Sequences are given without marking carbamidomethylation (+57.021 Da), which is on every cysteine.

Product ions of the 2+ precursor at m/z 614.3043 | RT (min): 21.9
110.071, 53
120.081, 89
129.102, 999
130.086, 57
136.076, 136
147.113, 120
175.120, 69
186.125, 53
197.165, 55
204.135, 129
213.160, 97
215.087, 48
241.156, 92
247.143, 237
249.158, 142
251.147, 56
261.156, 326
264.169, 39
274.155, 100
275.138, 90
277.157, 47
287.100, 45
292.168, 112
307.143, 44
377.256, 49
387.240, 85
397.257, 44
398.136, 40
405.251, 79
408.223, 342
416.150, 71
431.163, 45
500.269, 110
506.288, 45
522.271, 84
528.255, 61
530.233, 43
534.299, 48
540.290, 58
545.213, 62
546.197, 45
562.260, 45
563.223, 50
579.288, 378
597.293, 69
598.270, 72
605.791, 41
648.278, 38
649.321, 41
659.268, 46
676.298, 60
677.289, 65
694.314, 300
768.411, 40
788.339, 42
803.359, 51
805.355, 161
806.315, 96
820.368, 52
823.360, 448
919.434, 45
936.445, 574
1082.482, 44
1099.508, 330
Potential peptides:
1) KYIEDGNFGGK (99%)
Elemental formula: C55H82N14O18
Bonds covered: 10 of 10
Measured neutral mass: 1226.594 Da
Order taken from the database: none
Annotation:
120.081  imm(F)
129.102  y1-H2O
130.086  y1-NH3
136.076  imm(Y)
147.113  y1
186.125  y2-H2O
204.135  y2
249.158  internal-YI-CO
261.156  y3
264.169  a2
274.155  b2-H2O
275.138  b2-NH3
277.157  internal-YI
287.100  internal-DGN
292.168  b2
377.256  a3
387.240  b3-H2O
405.251  b3
408.223  y4
522.271  y5
534.299  b4
562.260  y6-NH3
579.288  y6
605.791  parent-NH3^2+
649.321  b5
676.298  y7-H2O
677.289  y7-NH3
694.314  y7
803.359  b7-NH3
805.355  y8-H2O
820.368  b7
823.360  y8
936.445  y9
1082.482  y10-NH3
1099.508  y10

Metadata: Metaproteomic profiling of the symbiont-bearing trophosome of a methane-seep tubeworm, integrated with symbiont genome and holobiont transcriptome data, to study host-symbiont interdependence. Trophosome tissue from three individuals served as replicates; there are no experimental treatment groups. Sample details: organism: Paraescarpia echinospica with endosymbiont; material: trophosome; setting: deep-sea cold seep. Protease used: trypsin. Instrument: LTQ Orbitrap.